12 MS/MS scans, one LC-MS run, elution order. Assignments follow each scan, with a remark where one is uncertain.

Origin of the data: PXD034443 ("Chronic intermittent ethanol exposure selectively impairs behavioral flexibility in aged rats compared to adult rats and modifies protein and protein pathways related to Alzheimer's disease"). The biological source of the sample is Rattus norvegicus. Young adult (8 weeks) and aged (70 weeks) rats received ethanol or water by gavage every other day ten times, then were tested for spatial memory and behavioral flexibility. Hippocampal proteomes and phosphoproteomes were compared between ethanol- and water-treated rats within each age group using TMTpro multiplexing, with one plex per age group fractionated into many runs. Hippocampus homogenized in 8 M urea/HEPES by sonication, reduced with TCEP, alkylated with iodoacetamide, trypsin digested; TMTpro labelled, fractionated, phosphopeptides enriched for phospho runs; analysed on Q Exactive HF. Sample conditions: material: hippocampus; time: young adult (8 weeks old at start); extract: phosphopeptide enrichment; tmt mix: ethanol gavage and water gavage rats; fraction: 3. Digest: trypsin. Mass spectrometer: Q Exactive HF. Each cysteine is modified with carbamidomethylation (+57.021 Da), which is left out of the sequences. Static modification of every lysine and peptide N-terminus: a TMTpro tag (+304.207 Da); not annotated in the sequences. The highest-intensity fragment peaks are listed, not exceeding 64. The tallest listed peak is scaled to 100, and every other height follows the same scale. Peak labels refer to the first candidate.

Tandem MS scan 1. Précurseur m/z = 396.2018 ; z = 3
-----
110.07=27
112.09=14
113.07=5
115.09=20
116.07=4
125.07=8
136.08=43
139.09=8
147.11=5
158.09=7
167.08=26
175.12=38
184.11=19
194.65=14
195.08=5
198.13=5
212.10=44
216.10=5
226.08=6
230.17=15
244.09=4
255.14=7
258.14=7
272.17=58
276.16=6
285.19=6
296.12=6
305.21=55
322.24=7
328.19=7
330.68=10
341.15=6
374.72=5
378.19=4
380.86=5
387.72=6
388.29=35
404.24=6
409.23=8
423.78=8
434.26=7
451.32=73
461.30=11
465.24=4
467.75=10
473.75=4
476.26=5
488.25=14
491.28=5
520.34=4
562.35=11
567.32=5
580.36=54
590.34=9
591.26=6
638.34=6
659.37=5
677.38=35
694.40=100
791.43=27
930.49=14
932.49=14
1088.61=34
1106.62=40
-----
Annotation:
ion	m/z
y1 +R	175.12
y2 +P	272.17
b1 +E	434.26
b2 +G	491.28
b4 2+ +TR	374.72
y1-NH3	158.09
y2-NH3	255.14
y6-H3PO4 2+	328.19
b5-H3PO4 2+	409.23
immonium R-NH3	112.09
cleaved tag	305.21
Top candidate: EGTRS[+79.9663]PR
Probability correct: 0.80
Lower-ranked matches: none
Observed mass: 1185.584 Da

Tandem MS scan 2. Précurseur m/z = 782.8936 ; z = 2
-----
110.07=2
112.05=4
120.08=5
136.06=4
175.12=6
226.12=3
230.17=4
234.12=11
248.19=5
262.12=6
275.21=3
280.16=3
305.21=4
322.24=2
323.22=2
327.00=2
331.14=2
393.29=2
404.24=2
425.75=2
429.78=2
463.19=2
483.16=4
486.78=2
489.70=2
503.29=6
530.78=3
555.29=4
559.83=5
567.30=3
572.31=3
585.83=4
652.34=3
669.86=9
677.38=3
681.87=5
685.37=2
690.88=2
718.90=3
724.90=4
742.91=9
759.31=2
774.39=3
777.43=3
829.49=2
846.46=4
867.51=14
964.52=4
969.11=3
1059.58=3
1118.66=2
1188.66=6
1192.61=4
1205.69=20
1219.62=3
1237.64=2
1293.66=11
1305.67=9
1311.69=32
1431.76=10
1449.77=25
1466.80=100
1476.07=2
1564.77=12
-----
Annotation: none
Top candidate: none found
Observed mass: 1563.773 Da

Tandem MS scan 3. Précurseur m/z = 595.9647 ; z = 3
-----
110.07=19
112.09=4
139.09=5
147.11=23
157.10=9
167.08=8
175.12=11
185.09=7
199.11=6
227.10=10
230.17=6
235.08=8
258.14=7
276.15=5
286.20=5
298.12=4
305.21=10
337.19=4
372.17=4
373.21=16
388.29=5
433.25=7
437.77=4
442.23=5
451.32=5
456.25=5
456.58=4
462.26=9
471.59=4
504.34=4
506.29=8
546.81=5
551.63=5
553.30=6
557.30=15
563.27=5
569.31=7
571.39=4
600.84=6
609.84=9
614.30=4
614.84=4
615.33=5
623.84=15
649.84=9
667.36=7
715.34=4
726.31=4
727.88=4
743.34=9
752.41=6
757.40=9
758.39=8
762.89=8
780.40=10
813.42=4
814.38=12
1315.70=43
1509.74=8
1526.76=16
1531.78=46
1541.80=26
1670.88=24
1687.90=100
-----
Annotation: none
Top candidate: none found
Observed mass: 1784.872 Da

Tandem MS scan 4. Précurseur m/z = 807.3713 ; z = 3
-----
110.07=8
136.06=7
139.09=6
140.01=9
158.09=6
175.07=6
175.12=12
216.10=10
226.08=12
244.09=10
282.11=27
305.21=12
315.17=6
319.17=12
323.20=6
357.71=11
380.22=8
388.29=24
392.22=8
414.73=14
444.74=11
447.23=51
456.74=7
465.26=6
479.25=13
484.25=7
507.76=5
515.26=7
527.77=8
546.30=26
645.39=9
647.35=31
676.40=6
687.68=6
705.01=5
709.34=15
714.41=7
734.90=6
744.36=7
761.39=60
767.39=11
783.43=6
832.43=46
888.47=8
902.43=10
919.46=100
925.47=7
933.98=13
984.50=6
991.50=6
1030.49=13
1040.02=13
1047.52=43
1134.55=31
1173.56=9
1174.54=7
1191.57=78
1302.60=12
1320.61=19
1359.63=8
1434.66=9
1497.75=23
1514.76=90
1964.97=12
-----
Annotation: none
Top candidate: none found
Observed mass: 2419.092 Da

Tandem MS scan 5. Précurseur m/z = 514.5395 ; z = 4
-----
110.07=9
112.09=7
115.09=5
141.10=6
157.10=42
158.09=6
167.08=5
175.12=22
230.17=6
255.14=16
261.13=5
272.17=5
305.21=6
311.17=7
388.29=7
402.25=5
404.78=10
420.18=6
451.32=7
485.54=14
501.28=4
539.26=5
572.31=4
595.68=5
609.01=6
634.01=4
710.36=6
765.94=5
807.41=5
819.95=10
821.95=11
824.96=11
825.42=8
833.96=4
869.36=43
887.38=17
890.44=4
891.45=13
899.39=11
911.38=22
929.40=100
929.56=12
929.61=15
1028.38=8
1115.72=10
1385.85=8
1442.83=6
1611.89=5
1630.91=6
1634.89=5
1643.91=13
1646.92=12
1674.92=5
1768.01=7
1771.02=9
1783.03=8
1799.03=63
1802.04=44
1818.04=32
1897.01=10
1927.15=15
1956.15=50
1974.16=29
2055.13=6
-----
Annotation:
ion	m/z
y1 +R	175.12
y2 +P	272.17
y5 +SAA	501.28
y6 +A	572.31
b2 2+ +KA	404.78
y1-NH3	158.09
y2-NH3	255.14
y9-H3PO4	825.42
b5-NH3	1115.72
b8-H3PO4	1385.85
precursor	2055.13
immonium R-NH3	112.09
cleaved tag	305.21
Top candidate: KAPARPSS[+79.9663]ASAAPR
Probability correct: 0.55
Lower-ranked matches: KAPARPS[+79.9663]SASAAPR 0.35
The fragments leave the site open.
Observed mass: 2054.129 Da

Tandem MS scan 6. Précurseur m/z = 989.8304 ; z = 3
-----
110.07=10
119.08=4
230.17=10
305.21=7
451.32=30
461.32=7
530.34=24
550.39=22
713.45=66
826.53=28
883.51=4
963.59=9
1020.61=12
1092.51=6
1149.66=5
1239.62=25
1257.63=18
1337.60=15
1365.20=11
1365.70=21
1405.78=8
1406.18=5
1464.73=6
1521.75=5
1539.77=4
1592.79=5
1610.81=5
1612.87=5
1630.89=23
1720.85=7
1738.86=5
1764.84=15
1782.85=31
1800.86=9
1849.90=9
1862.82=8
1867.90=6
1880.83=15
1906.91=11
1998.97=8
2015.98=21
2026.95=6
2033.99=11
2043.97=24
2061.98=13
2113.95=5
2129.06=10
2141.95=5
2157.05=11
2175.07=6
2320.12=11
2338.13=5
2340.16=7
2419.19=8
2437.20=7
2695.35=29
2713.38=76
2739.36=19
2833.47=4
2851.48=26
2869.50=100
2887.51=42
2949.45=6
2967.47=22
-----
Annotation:
ion	m/z
y1 +K	451.32
y2 +V	550.39
y3 +Y	713.45
y4 +I	826.53
y5 +H	963.59
y6 +G	1020.61
y7 +E	1149.66
y10 +GAQ	1405.78
b16	2141.95
b10-H3PO4	1464.73
b11-H3PO4	1521.75
b12-H3PO4	1592.79
b13-H3PO4	1720.85
b14-H3PO4	1849.90
b15-H3PO4	1906.91
b16-H3PO4	2043.97
b17-H3PO4	2157.05
b18-H3PO4	2320.12
b19-H3PO4	2419.19
a16	2113.95
precursor	2967.47
immonium H	110.07
cleaved tag	305.21
Top candidate: QS[+79.9663]PTHEMNPRGAQEGHIYVK
Probability correct: 0.95
Lower-ranked matches: QSPT[+79.9663]HEMNPRGAQEGHIYVK 0.05
The fragments leave the site open.
Precursor error: -0.9 ppm
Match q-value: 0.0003
Observed mass: 2966.469 Da

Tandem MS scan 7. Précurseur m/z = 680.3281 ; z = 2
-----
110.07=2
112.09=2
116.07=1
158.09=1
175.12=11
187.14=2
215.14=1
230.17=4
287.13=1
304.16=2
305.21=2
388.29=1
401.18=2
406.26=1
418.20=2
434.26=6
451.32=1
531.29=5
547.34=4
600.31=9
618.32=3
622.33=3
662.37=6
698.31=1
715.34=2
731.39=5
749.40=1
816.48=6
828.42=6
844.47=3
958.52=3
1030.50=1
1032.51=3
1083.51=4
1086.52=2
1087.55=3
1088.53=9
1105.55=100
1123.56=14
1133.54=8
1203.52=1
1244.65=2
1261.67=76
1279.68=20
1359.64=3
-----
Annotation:
ion	m/z
y1 +R	175.12
y2 +E	304.16
y3 +N	418.20
y4 +L	531.29
b1 +E	434.26
b2 +I	547.34
b3 +D	662.37
y1-NH3	158.09
y2-NH3	287.13
y3-NH3	401.18
y5-H3PO4	600.31
y6-H3PO4	715.34
y7-H3PO4	828.42
b4-H3PO4	731.39
b5-H3PO4	844.47
b6-H3PO4	958.52
a1	406.26
precursor	1359.64
immonium R-NH3	112.09
cleaved tag	305.21
Top candidate: EIDS[+79.9663]LNER
Probability correct: 0.99
Lower-ranked matches: none
Precursor error: +0.9 ppm
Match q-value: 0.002
Observed mass: 1358.642 Da

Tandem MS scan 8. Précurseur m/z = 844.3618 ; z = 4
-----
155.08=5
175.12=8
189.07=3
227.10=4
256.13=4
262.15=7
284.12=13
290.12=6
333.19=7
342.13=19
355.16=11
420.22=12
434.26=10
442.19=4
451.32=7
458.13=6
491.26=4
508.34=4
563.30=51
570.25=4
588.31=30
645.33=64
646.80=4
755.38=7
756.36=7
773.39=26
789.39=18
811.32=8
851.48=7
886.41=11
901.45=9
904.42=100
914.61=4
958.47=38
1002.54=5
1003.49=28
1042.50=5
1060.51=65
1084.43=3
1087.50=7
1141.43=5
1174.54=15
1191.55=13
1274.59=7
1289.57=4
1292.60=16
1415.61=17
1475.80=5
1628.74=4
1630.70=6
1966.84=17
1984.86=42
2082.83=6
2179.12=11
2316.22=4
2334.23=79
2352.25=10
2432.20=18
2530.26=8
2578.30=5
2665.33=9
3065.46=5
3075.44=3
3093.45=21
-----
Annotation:
ion	m/z
y1 +R	175.12
y2 +S	262.15
y3 +A	333.19
y4 +S	420.22
y5 +A	491.26
y6 +P	588.31
y7 +G	645.33
y8 +Q	773.39
y10 +GA	901.45
y11 +G	958.47
y12 +E	1087.50
y13 +S	1174.54
y14 +D	1289.57
y22	2082.83
b1 +E	434.26
b2 +E	563.30
b4 +PE	789.39
b5 +D	904.42
b6 +V	1003.49
b7 +G	1060.51
b8 +M	1191.55
b9 +T	1292.60
y8-H2O	755.38
y8-NH3	756.36
y16-H3PO4	1415.61
y18-H3PO4	1630.70
y22-H3PO4	1984.86
b5-H2O	886.41
b7-H2O	1042.50
b9-H2O	1274.59
b13-H2O	1628.74
internal PG	155.08
internal GM	189.07
internal EP	227.10
internal PGE	284.12
internal GMT	290.12
internal PED	342.13
internal PGEA	355.16
internal PGEAS	442.19
internal PGEASQ	570.25
Top candidate: EEPEDVGMTPGEASQGS[+79.9663]DSEGGAQGPASASR
Probability correct: 0.85
Lower-ranked matches: EEPEDVGMTPGEAS[+79.9663]QGSDSEGGAQGPASASR 0.15
The fragments leave the site open.
Precursor error: -1.0 ppm
Observed mass: 3373.418 Da

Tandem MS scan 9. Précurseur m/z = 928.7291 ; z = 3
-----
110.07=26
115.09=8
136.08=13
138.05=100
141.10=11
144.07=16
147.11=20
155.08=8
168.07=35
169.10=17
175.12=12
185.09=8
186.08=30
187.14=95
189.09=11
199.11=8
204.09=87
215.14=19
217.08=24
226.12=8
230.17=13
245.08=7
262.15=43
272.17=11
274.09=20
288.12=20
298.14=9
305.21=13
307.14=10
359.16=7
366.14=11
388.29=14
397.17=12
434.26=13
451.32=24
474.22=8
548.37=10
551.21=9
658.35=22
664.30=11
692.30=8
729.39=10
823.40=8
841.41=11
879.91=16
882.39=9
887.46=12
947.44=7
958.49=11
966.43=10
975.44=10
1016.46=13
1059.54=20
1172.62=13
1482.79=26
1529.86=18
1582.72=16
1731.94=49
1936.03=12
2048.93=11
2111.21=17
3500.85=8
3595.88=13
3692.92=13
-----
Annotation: none
Top candidate: no reliable match
Observed mass: 2783.165 Da

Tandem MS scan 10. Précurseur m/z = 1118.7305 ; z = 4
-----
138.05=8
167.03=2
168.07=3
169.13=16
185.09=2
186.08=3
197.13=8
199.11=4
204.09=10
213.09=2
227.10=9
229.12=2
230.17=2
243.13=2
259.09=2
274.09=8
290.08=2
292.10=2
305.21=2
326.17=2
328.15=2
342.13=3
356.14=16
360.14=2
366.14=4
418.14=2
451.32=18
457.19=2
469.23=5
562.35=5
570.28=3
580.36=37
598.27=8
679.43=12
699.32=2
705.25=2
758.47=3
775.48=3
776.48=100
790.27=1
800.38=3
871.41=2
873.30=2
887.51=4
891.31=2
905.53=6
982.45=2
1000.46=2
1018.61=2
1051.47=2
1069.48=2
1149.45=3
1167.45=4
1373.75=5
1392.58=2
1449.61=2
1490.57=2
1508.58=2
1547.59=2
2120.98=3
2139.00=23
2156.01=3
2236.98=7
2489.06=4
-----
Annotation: none
Top candidate: unassigned
Observed mass: 4470.893 Da

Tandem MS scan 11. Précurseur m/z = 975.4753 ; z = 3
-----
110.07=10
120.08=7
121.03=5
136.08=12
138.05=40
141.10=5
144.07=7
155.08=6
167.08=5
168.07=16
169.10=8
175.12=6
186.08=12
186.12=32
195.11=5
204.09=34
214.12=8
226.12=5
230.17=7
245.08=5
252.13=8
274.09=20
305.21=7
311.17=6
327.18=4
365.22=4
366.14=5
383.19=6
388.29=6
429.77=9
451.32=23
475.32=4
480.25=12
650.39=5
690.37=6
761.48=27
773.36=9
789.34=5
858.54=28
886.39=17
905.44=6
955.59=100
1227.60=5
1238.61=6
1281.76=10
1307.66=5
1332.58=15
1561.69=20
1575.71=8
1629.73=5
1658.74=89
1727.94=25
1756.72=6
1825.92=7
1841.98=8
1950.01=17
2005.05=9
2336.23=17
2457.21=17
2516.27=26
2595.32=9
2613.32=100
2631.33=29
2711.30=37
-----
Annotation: none
Top candidate: no confident match
Observed mass: 2923.404 Da

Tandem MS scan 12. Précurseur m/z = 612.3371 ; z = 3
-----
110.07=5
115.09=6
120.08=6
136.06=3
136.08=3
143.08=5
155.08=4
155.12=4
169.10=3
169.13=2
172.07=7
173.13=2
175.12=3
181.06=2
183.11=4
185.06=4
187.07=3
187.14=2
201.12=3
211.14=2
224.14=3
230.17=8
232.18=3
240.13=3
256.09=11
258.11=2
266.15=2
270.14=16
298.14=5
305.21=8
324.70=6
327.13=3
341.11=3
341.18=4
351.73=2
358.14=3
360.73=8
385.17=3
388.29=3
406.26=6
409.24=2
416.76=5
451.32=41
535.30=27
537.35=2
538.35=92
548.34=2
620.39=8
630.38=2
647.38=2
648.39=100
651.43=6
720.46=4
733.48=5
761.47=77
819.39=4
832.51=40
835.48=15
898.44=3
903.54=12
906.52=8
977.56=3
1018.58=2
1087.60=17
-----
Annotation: none
Top candidate: not identified
Observed mass: 1833.989 Da